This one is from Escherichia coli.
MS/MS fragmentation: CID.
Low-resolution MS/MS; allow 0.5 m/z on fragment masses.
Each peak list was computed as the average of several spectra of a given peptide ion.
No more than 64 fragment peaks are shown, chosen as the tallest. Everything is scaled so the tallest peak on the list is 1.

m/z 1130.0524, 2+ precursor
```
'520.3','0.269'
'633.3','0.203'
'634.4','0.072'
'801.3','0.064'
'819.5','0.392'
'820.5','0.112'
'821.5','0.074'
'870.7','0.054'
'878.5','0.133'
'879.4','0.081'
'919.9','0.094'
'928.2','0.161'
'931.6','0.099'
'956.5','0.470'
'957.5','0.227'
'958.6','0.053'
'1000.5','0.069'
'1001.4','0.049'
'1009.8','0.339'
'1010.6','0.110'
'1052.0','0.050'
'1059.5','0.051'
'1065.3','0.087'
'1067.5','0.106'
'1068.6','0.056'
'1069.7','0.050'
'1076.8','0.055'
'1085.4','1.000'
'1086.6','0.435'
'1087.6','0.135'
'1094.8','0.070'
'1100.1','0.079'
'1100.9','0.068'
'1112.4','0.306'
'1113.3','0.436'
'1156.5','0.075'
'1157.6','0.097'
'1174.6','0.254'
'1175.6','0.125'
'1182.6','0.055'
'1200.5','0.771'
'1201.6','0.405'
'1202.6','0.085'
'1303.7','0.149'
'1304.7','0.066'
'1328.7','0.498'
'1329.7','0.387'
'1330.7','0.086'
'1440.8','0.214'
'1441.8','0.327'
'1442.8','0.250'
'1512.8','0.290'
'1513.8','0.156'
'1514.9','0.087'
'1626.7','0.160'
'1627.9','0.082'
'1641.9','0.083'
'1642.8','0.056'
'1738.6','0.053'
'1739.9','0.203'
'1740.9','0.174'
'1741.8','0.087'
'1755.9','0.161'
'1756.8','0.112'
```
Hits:
* LQYVNEALKDEHWIC(+57.02)GQR [0.99]
Chemical formula: C99H151N29O30S
Theoretical neutral mass: 2258.0902 Da
Intensity explained: 79%
Taxon: Escherichia coli
Assigned peaks: 520.3 y4 | 633.3 y5 | 634.4 y5 M+1 | 819.5 y6 | 820.5 y6 M+1 | 870.7 b14++ | 878.5 y14++ | 928.2 y15++ | 931.6 b8 | 956.5 y7 | 957.5 y7 M+1 | 1000.5 y16-H2O++ | 1009.8 y16++ | 1059.5 b9 | 1067.5 y8-H2O | 1085.4 y8 | 1086.6 y8 M+1 | 1157.6 b10-NH3 | 1174.6 b10 | 1175.6 b10 M+1 | 1182.6 y9-H2O | 1200.5 y9 | 1201.6 y9 M+1 | 1303.7 b11 | 1304.7 b11 M+1 | 1328.7 y10 | 1329.7 y10 M+1 | 1440.8 b12 | 1441.8 y11 | 1442.8 y11 M+1 | 1512.8 y12 | 1513.8 y12 M+1 | 1626.7 b13 | 1641.9 y13 | 1642.8 y13 M+1 | 1739.9 b14 | 1740.9 b14 M+1 | 1755.9 y14 | 1756.8 y14 M+1